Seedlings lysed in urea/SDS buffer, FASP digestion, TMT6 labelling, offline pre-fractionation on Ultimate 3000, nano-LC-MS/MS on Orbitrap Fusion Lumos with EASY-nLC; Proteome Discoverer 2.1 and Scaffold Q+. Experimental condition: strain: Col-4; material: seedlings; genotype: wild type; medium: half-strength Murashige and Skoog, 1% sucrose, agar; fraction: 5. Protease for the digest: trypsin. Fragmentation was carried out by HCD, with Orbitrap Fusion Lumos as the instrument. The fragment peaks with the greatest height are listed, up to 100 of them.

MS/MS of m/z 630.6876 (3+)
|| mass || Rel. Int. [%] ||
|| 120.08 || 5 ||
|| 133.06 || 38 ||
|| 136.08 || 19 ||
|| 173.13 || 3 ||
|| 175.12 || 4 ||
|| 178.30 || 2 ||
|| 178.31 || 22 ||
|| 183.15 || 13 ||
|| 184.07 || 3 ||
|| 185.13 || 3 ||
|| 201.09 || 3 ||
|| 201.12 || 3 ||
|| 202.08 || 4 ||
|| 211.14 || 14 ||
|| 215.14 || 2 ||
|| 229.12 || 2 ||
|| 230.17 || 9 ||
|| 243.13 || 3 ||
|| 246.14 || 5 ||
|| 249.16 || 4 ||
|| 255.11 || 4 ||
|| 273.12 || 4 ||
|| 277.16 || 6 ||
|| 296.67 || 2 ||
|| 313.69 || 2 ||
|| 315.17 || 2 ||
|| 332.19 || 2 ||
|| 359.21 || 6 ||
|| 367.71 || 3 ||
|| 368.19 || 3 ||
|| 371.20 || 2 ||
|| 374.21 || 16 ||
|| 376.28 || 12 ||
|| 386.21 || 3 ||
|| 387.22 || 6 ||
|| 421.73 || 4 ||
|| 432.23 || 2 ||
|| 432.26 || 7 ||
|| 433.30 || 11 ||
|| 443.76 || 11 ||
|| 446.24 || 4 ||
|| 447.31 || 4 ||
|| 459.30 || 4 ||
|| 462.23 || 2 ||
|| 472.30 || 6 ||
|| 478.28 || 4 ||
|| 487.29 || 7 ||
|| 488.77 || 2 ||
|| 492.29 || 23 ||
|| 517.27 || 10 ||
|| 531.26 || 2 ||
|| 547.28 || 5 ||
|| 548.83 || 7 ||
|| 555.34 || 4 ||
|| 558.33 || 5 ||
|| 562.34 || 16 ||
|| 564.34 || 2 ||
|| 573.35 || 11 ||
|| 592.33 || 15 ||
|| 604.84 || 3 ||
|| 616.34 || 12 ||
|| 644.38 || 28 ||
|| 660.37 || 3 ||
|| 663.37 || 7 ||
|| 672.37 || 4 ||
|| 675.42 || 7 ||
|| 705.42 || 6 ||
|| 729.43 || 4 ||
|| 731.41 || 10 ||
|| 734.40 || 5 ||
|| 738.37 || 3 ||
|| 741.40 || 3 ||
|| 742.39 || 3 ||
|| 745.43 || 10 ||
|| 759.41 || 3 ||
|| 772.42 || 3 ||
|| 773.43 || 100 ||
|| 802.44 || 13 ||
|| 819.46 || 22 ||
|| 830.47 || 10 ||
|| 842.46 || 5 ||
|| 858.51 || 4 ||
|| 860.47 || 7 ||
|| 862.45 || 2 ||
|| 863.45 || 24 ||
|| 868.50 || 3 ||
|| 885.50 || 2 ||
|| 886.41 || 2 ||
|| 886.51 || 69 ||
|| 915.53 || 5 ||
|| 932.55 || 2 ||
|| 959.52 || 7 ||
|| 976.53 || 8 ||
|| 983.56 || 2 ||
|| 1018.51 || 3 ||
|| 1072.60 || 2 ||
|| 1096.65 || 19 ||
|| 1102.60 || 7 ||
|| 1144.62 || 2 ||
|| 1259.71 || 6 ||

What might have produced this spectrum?
(+229.16)-EITAELPIYLANSLN
Certainty: 0.99
Runners-up: nothing close

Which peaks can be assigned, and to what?
y1: 133.06
Imm-Y: 136.08
y2-NH3: 229.12
whole tag: 230.17
y2: 246.14
int. ANS-H2O: 255.11
int. ANS: 273.12
y3-H2O: 315.17
b1: 359.21
int. PIY: 374.21
int. LANS: 386.21
int. YLAN: 462.23
b2: 472.30
int. LPIY: 487.29
b3-H2O: 555.34
int. PIYLA: 558.33
b3: 573.35
b4: 644.38
int. PIYLAN: 672.37
a5: 745.43
b5: 773.43
a6: 858.51
b6-H2O: 868.50
b6: 886.51
b7: 983.56
b8: 1096.65
b9: 1259.71

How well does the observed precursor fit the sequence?
With a calculated m/z of 630.6856, the error comes to +3.2 ppm.

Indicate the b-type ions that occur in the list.
b1, b2, b3, b4, b5, b6, b7, b8 and b9.